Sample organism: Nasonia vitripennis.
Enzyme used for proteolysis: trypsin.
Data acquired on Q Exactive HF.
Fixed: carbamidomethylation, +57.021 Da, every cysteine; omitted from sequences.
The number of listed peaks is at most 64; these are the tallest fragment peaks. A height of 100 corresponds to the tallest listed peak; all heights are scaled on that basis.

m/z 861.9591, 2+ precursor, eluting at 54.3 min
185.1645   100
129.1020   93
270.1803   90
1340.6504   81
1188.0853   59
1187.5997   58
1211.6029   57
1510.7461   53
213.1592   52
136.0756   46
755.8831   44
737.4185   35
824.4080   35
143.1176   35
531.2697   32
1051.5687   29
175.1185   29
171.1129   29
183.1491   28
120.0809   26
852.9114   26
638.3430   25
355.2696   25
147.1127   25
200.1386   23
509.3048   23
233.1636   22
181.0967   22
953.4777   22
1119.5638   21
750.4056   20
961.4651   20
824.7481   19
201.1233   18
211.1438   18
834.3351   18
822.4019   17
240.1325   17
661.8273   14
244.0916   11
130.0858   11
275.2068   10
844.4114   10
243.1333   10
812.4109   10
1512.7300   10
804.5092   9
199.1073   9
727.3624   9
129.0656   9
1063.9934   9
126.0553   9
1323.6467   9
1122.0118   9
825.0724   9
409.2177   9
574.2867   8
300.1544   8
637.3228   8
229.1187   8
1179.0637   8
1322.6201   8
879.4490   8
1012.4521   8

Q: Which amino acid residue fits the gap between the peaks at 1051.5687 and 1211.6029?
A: Delta = 160.0342; match: cysteine (C) with carbamidomethylation (residue mass 160.0306).

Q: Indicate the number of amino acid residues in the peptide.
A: 15 residues long.

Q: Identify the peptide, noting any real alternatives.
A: VIGIECSNIVEYAKK (secure, 99%)

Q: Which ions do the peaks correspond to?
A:
| m/z | ion |
|---|---|
| 185.1645 | a2 |
| 129.1020 | y1-H2O |
| 270.1803 | b3 |
| 1340.6504 | y11 |
| 1211.6029 | y10 |
| 1510.7461 | y13 |
| 213.1592 | b2 |
| 136.0756 | Y immonium |
| 755.8831 | y13++ |
| 737.4185 | y6 |
| 143.1176 | IG-CO internal |
| 1051.5687 | y9 |
| 171.1129 | IG internal |
| 638.3430 | y5 |
| 147.1127 | y1 |
| 200.1386 | AK internal |
| 509.3048 | y4 |
| 201.1233 | VE-CO internal |
| 661.8273 | y11-H2O++ |
| 130.0858 | y1-NH3 |
| 275.2068 | y2 |
| 243.1333 | IE internal |
| 812.4109 | y14++ |
| 727.3624 | y12++ |
| 1323.6467 | y11-NH3 |
| 300.1544 | GIE internal |
| 229.1187 | VE internal |
| 1322.6201 | y11-H2O |

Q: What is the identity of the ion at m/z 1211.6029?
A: The peak at m/z 1211.6029 is assigned to y10, which represents the last 10 residues (CSNIVEYAKK), charge 1+.

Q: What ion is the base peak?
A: Assignment for m/z 185.1645: a2, i.e. the first 2 residues (VI), charge 1+, minus CO.

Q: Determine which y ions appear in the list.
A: y1, y2, y4, y5, y6, y9, y10, y11, y12, y13 and y14.